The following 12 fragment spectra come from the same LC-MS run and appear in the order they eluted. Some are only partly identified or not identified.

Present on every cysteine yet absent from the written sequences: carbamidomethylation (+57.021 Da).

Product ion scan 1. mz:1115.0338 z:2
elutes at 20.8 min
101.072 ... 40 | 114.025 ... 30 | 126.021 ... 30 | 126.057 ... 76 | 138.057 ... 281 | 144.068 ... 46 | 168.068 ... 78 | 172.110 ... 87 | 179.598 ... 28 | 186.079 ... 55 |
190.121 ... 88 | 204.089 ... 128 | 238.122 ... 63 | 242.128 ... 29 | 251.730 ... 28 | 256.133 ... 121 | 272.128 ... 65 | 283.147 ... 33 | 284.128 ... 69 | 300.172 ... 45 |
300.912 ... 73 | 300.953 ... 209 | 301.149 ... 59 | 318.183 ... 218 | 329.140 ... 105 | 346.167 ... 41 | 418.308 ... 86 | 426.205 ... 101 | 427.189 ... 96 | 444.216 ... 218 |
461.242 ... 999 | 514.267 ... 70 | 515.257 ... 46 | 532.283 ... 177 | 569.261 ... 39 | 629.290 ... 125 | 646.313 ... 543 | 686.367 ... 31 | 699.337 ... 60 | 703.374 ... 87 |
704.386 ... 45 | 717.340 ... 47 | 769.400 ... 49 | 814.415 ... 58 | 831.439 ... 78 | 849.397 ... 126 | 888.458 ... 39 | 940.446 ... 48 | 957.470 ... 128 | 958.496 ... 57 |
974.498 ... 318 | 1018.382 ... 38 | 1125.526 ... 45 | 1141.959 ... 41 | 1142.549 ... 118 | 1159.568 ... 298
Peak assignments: none
Sequence: not identified

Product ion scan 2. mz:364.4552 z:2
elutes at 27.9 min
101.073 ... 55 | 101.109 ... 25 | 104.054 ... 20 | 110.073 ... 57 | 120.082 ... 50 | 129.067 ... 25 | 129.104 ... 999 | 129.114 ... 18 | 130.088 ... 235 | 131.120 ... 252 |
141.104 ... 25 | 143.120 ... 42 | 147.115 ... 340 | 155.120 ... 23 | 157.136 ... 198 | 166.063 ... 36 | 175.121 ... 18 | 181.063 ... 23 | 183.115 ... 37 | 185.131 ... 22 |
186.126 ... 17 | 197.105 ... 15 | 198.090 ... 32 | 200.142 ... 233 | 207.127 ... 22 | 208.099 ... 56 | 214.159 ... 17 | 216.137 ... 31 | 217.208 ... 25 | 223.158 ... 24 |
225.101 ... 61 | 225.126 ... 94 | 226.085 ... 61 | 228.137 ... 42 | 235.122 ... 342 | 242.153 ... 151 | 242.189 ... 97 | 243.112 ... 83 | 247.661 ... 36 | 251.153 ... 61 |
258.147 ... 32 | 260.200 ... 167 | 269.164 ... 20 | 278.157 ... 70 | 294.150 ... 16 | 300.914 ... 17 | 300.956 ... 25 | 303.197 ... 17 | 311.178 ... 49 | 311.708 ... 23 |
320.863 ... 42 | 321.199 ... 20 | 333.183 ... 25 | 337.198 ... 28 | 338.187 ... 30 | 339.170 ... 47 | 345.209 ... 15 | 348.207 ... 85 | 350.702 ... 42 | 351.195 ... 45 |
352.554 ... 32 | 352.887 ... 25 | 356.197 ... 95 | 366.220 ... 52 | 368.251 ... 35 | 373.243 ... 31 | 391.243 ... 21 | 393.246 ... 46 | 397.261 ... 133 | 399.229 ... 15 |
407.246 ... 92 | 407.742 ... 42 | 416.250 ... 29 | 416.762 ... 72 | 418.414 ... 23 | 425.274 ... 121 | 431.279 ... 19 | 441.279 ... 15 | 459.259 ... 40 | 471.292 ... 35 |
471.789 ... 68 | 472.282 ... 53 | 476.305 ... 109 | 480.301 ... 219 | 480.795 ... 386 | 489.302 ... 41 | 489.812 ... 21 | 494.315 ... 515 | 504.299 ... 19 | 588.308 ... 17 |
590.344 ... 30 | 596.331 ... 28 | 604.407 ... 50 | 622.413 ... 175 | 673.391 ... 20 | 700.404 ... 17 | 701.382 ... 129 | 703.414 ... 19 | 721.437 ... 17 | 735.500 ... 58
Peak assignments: none
Sequence: unidentified

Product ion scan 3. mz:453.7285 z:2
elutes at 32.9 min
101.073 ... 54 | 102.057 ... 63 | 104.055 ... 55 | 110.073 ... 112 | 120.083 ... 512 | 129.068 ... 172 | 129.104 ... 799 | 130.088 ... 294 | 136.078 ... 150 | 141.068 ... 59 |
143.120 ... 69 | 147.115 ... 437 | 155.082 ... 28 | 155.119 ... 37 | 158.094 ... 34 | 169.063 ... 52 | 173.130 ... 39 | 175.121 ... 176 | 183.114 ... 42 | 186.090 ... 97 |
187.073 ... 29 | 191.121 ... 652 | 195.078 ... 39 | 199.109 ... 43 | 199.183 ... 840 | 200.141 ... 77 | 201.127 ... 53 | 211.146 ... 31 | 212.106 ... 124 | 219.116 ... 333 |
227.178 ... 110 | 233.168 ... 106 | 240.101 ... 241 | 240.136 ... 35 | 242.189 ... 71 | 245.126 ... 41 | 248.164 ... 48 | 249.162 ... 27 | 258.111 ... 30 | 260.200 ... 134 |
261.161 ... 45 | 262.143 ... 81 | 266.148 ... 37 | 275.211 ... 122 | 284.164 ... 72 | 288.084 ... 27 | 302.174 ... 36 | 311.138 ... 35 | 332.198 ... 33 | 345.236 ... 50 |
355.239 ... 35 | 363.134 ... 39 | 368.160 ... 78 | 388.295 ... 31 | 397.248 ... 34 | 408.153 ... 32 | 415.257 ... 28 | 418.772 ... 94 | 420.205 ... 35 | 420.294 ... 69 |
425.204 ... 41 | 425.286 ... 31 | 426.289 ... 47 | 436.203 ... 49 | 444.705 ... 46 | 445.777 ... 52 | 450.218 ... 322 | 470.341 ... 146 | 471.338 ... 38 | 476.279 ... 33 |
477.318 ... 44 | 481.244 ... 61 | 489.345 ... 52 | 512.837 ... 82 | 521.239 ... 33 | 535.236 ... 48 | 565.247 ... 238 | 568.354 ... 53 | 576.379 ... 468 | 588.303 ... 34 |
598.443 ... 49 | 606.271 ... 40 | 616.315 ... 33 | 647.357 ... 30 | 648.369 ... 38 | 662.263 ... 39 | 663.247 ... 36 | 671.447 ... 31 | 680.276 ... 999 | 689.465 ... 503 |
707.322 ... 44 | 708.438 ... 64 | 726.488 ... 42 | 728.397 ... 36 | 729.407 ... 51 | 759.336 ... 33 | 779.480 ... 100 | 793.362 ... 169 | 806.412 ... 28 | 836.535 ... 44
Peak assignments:
147.115: y1
262.143: y2
565.247: y5
680.276: y6
793.362: y7
227.178: b2
129.104: y1-H2O
130.088: y1-NH3
662.263: y6-H2O
663.247: y6-NH3
199.183: a2
102.057: imm. E
Sequence: LLDSSEDK (0.70); else other (0.30)
Another precursor seems to contribute: AFISTIKK (2+), giving b2 219.116, y2 275.211, b3 332.198, y3 388.295, y4 489.345, y5 576.379, y6 689.465, y7 836.535

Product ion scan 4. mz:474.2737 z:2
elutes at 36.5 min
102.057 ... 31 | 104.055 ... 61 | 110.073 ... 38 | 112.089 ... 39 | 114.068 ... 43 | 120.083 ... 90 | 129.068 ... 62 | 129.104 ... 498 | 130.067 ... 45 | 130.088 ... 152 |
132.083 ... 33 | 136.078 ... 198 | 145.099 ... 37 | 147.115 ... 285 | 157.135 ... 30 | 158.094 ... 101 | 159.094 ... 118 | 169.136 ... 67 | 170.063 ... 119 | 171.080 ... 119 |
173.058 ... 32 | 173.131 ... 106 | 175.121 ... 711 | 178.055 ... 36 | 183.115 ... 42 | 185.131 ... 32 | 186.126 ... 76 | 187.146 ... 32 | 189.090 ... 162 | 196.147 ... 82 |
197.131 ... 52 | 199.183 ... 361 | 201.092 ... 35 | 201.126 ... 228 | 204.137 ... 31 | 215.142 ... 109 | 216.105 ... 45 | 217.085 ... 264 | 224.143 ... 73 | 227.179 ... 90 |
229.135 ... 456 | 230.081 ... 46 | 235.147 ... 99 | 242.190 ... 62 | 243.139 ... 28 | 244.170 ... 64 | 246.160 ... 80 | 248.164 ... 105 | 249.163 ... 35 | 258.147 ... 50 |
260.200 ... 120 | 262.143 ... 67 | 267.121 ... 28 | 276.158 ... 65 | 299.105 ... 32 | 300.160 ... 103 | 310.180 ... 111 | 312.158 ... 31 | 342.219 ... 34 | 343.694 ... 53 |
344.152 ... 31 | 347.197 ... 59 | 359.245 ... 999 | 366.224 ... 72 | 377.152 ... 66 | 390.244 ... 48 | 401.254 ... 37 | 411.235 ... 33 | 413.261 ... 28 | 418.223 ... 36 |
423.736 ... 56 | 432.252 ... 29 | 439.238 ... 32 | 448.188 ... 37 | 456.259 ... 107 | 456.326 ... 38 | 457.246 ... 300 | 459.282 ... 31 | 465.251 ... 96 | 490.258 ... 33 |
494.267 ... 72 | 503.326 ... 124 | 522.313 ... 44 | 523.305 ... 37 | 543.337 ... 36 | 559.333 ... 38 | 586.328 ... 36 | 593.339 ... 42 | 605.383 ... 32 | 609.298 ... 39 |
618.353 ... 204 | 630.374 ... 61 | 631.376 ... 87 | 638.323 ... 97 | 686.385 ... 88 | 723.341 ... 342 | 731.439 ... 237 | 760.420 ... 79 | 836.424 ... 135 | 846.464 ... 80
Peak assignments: none
Sequence: unidentified

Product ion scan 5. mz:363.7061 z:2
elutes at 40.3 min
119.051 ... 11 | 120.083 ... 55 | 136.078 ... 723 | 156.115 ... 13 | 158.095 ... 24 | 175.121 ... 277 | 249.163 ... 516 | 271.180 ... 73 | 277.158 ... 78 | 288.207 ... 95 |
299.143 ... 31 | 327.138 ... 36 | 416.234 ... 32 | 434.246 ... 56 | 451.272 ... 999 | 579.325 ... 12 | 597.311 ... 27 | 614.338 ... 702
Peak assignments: none
Sequence: unknown

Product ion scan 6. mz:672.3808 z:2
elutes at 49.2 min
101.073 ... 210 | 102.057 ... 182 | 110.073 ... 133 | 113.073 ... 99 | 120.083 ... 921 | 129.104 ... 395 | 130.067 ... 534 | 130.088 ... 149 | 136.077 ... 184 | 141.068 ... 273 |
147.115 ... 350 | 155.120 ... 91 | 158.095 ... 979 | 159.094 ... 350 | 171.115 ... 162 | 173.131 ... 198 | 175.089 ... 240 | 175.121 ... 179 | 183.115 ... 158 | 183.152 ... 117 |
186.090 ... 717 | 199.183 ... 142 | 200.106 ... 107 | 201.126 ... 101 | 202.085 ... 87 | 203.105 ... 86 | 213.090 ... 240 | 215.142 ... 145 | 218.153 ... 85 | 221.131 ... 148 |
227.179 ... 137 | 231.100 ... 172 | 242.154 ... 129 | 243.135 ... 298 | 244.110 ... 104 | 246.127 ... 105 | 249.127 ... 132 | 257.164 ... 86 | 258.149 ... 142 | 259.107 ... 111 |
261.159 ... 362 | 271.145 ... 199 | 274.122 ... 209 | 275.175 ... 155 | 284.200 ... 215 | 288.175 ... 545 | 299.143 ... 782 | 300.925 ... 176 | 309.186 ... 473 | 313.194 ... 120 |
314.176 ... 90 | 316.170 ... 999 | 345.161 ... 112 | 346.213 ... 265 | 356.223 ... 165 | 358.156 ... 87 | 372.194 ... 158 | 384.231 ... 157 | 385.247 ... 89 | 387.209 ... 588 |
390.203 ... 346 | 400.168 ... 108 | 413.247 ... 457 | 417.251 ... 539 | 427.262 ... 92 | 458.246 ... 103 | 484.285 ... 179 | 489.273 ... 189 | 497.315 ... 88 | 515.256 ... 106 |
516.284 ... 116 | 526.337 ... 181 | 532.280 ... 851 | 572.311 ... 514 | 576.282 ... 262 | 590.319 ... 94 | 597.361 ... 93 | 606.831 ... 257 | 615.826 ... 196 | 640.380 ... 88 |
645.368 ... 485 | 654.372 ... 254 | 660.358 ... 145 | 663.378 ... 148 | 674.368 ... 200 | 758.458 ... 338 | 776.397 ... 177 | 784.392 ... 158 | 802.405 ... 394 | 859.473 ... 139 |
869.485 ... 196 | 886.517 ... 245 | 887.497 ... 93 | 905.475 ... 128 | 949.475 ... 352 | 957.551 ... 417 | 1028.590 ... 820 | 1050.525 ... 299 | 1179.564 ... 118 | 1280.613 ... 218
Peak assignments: none
Sequence: unknown

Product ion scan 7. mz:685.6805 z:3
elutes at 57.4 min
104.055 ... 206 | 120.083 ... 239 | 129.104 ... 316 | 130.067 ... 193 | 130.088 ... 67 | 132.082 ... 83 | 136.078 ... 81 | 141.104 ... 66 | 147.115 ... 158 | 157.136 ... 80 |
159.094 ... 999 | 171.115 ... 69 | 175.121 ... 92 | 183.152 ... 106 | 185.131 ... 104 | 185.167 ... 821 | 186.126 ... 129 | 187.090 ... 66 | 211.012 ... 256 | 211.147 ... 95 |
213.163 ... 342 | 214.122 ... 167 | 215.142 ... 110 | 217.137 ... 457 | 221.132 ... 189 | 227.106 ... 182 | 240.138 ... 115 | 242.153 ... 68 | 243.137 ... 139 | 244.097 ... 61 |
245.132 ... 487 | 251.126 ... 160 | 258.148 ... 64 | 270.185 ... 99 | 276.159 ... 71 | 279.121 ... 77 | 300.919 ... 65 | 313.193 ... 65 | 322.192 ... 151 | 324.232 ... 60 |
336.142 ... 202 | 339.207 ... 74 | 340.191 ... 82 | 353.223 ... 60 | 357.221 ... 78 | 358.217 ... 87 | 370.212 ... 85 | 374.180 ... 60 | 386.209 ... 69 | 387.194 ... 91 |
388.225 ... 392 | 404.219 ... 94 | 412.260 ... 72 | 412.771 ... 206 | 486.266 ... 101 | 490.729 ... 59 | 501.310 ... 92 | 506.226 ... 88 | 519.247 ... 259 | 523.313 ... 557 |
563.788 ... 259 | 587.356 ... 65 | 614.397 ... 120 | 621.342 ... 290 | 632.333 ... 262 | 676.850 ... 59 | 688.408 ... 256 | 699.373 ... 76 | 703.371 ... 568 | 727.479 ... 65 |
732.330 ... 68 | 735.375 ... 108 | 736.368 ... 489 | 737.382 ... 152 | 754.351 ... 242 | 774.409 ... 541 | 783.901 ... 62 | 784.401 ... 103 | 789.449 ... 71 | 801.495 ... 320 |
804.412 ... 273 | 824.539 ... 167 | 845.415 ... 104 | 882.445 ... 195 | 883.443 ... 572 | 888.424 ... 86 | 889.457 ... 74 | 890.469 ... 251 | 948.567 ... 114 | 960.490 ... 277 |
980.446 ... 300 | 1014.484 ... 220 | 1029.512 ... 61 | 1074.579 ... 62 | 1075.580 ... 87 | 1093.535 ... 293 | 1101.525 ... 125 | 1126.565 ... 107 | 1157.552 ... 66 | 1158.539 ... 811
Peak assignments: none
Sequence: no confident match

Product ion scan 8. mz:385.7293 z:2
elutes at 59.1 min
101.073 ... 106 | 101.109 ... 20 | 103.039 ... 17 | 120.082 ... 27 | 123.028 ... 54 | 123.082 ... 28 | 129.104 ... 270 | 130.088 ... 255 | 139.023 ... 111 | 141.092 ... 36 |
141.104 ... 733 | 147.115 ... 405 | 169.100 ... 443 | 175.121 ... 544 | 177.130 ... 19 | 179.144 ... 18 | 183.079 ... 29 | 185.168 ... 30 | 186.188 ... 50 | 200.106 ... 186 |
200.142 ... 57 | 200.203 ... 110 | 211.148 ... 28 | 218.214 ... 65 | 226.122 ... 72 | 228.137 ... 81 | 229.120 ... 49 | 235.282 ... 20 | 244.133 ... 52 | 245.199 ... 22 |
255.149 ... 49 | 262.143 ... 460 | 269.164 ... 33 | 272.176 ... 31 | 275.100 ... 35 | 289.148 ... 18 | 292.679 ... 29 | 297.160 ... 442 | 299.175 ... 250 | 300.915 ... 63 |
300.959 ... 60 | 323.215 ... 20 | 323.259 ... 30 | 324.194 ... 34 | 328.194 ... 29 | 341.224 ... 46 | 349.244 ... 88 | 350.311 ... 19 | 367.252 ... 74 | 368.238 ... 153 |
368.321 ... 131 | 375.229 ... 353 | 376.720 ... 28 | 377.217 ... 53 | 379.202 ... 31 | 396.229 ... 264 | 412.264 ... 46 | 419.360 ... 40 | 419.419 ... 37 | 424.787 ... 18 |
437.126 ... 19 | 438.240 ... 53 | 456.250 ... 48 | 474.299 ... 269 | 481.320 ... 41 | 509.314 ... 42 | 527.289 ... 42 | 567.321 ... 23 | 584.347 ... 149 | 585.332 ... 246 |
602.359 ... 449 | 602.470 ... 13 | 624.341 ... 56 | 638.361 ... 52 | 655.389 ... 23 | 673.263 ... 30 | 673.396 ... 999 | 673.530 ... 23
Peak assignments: none
Sequence: no confident match

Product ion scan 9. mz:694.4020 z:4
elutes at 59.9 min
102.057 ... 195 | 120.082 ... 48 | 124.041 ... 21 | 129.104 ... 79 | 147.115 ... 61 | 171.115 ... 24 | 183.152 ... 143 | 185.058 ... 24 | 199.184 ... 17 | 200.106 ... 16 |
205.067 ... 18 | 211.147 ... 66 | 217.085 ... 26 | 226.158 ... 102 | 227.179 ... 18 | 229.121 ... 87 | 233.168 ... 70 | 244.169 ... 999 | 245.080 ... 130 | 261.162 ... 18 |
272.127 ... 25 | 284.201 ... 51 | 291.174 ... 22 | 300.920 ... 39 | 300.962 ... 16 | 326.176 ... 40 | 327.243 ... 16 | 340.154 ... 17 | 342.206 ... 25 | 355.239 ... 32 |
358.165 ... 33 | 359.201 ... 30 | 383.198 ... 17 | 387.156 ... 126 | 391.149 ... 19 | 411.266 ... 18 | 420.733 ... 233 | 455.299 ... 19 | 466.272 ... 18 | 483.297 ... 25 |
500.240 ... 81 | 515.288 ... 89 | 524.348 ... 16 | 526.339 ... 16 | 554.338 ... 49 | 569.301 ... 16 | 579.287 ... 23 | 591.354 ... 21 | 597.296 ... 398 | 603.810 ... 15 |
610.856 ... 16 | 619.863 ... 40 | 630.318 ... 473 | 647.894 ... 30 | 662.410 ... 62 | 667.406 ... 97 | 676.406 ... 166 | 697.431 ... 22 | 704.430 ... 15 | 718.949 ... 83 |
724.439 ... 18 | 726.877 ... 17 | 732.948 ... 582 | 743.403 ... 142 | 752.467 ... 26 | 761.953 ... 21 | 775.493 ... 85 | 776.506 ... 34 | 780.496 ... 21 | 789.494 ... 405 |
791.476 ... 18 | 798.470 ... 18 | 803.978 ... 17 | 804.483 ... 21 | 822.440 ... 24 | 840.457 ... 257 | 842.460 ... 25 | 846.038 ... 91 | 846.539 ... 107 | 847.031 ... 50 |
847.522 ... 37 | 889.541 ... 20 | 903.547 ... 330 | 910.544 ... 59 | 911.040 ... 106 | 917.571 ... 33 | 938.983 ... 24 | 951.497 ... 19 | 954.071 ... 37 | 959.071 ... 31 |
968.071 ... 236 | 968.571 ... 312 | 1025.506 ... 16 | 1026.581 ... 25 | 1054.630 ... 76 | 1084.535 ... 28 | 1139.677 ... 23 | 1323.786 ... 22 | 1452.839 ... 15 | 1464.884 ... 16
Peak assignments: none
Sequence: no peptide assigned

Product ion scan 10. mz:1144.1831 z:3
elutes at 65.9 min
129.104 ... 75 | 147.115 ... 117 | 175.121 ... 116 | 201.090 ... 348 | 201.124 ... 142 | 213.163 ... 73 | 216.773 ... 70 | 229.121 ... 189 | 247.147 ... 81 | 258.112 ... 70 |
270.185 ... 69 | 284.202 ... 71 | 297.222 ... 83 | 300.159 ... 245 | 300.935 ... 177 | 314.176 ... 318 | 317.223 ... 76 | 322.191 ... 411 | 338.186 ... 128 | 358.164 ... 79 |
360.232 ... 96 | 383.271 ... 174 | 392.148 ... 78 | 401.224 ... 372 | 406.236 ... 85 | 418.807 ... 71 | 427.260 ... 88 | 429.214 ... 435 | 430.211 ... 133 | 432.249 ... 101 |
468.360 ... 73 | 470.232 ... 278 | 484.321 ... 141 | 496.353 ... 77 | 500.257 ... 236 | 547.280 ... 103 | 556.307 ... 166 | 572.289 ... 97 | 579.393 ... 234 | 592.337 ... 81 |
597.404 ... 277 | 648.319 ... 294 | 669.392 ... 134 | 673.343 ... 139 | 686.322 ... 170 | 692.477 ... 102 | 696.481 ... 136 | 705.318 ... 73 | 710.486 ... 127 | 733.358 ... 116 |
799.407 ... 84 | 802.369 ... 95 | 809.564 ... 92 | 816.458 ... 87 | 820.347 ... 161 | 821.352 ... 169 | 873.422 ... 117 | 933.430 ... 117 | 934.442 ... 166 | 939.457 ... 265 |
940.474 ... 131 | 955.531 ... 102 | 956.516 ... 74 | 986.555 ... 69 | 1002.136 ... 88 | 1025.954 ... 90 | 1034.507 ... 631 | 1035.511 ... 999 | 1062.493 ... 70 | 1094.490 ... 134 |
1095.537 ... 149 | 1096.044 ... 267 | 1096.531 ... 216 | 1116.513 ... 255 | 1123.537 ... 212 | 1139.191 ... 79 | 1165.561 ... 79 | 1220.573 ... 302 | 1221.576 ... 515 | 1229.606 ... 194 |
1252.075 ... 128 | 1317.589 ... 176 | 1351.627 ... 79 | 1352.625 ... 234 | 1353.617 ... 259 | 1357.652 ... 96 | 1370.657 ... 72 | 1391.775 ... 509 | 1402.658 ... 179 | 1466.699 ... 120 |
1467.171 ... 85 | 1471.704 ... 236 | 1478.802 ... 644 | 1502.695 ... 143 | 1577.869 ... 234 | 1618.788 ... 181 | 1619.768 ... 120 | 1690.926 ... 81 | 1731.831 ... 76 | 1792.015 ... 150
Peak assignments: none
Sequence: none found

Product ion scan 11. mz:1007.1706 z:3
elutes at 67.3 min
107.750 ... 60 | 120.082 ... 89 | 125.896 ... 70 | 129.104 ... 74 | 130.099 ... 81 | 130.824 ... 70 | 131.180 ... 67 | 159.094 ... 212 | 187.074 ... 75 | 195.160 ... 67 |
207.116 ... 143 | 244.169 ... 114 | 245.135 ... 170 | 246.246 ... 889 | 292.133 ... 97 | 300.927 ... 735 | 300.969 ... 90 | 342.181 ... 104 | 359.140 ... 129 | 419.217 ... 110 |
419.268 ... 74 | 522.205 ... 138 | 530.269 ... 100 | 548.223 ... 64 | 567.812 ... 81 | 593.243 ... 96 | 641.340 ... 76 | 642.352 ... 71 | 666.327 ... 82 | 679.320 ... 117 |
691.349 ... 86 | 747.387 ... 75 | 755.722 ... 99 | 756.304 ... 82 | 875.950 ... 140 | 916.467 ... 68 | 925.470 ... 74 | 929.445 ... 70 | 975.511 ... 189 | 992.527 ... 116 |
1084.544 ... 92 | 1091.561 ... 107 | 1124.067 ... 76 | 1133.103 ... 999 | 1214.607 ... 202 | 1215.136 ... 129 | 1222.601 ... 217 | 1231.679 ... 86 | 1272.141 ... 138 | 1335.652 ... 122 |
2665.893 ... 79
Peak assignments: none
Sequence: not identified

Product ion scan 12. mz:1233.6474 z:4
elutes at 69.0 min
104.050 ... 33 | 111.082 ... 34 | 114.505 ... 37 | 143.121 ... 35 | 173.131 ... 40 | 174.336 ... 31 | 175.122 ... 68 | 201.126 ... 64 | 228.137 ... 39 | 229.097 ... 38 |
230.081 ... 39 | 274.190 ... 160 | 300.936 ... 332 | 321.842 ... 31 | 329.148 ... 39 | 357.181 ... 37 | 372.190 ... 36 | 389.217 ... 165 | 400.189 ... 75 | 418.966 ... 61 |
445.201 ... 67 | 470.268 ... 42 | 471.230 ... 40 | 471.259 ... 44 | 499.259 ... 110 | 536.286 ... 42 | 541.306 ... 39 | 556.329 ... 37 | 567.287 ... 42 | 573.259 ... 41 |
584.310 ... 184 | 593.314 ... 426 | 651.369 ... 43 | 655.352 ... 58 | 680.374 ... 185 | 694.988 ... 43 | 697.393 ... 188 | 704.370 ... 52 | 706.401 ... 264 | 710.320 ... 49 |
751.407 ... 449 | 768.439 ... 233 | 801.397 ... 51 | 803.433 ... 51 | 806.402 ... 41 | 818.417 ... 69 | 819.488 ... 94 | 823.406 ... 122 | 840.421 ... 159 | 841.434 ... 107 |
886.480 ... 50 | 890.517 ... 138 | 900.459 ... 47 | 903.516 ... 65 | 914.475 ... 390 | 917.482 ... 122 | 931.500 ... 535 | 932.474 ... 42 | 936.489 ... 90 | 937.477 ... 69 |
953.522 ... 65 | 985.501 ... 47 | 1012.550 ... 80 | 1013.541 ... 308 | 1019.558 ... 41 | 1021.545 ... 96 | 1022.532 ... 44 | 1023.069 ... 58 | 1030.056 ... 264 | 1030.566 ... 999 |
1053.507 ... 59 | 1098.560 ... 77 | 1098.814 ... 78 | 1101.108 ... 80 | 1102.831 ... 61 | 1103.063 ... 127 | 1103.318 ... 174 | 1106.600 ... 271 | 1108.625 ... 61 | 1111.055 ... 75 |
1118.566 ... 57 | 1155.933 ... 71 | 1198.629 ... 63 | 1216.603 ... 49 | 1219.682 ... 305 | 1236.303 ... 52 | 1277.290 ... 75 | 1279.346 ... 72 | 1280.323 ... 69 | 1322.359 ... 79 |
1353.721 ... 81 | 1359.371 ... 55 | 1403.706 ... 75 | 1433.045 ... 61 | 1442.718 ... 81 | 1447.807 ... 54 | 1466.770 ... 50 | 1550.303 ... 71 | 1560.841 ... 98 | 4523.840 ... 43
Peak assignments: none
Sequence: no peptide assigned

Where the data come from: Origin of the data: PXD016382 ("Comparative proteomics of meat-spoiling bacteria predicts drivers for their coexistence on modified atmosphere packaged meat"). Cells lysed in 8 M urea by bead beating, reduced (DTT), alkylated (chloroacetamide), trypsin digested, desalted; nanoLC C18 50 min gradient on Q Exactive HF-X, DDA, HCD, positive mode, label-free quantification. Sample conditions: material: bacterial cells; medium: meat simulation medium; time: exponential growth phase. Digestion was done with trypsin. Spectra from Q Exactive HF-X, fragmentation method HCD.